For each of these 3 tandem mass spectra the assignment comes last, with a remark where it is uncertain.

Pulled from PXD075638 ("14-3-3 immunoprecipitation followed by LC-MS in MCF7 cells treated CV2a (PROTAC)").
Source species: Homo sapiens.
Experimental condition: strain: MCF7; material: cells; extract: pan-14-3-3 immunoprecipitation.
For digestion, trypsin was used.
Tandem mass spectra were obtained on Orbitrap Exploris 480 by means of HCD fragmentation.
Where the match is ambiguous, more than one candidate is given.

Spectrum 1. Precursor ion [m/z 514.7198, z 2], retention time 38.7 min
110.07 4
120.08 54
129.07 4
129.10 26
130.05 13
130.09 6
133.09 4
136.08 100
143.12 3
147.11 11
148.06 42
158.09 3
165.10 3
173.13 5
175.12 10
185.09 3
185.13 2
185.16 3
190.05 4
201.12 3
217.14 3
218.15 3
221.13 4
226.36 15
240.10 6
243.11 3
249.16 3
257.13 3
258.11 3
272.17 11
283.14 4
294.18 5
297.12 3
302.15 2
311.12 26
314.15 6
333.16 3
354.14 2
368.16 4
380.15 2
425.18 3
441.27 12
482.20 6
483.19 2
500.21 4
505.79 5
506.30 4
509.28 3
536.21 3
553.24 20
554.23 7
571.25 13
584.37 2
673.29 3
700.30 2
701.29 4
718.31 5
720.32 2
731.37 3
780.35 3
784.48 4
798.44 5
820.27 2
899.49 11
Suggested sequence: EQQNAFYE [good, 95%]
Marked peaks: y1 = 148.06, y2 = 311.12, b2 = 258.11, b4 = 500.21, b5 = 571.25, b6 = 718.31, y1-H2O = 130.05, b2-H2O = 240.10, b3-H2O = 368.16, b4-H2O = 482.20, b4-NH3 = 483.19, b5-H2O = 553.24, b6-H2O = 700.30, b6-NH3 = 701.29, internal QN = 243.11, internal QQ = 257.13, internal QNA = 314.15, internal NAF = 333.16, Imm-F = 120.08, Imm-Y = 136.08

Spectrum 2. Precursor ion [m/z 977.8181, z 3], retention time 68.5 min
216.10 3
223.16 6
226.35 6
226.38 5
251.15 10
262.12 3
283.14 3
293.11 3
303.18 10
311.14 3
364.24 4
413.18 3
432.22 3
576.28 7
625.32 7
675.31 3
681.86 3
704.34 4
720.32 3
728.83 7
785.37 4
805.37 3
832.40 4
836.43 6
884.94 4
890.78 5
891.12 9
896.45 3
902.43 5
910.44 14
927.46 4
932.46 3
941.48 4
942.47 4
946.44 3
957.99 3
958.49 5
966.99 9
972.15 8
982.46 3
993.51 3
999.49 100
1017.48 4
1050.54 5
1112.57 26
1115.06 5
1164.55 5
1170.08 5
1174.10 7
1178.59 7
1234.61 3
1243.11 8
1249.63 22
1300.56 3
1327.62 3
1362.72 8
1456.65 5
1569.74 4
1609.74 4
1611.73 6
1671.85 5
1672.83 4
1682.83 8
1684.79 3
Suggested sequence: FNK[Carbamidomethyl]EQQNAFYEILHLPNLNEEQR [good, 85%]
Marked peaks: y2 = 303.18, y3 = 432.22, y5 = 675.31, y7 = 902.43, y8 = 999.49, y9 = 1112.57, y10 = 1249.63, y10 2+ = 625.32, y11 = 1362.72, y11 2+ = 681.86, y15 2+ = 957.99, y16 2+ = 993.51, y17 2+ = 1050.54, y19 2+ = 1178.59, y20 2+ = 1243.11, y21 3+ = 890.78, b2 = 262.12, b4 = 576.28, b5 = 704.34, b6 = 832.40, b7 = 946.44, b8 = 1017.48, b9 = 1164.55, b10 = 1327.62, b11 = 1456.65, b11 2+ = 728.83, b12 = 1569.74, b12 2+ = 785.37, b13 = 1682.83, b14 2+ = 910.44, b15 2+ = 966.99, y8-NH3 = 982.46, y19-NH3 2+ = 1170.08, y20-NH3 2+ = 1234.61, b11-NH3 2+ = 720.32, precursor-NH3 3+ = 972.15, internal LH-CO = 223.16, internal LH = 251.15, internal YE = 293.11, internal ILH = 364.24, y21 3+ isotope = 891.12, y15 2+ isotope = 958.49

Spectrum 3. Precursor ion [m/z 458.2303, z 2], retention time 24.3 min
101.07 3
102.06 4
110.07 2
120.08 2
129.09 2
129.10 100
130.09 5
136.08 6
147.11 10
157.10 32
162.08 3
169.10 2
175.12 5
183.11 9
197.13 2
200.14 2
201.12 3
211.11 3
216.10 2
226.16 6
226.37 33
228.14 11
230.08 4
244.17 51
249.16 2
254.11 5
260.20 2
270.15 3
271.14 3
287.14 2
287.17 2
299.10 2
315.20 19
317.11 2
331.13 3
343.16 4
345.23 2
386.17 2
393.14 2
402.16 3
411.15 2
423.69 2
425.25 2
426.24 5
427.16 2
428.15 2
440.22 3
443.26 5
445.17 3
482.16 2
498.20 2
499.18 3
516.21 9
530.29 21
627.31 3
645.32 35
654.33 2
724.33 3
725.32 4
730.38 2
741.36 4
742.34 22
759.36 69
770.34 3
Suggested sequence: [Carbamyl]-LNDSQAPK [fair, 80%]
Marked peaks: y1 = 147.11, y2 = 244.17, y3 = 315.20, y4 = 443.26, y5 = 530.29, y6 = 645.32, y7 = 759.36, b1 = 157.10, b2 = 271.14, b3 = 386.17, y1-NH3 = 130.09, y2-H2O = 226.16, y4-H2O = 425.25, y4-NH3 = 426.24, y6-H2O = 627.31, y7-H2O = 741.36, y7-NH3 = 742.34, b2-NH3 = 254.11, a1 = 129.10, internal AP = 169.10, internal SQ = 216.10, internal ND = 230.08, internal SQA = 287.14, internal NDS-H2O = 299.10, internal NDS = 317.11, internal DSQ = 331.13, internal DSQA = 402.16, internal NDSQ = 445.17, Imm-Q = 101.07